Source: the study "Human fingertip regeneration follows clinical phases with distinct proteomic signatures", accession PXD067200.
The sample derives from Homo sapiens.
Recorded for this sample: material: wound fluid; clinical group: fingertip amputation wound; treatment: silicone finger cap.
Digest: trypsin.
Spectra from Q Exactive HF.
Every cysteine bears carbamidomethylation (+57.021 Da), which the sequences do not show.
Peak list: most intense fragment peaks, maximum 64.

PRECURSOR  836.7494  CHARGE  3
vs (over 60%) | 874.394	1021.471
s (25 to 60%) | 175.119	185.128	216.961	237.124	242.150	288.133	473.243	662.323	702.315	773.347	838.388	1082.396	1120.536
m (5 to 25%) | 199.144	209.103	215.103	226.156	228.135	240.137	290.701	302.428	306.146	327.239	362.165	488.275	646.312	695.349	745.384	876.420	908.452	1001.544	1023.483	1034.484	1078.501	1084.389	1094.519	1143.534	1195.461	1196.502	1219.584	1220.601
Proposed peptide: none found
Measured neutral mass: 2507.226 Da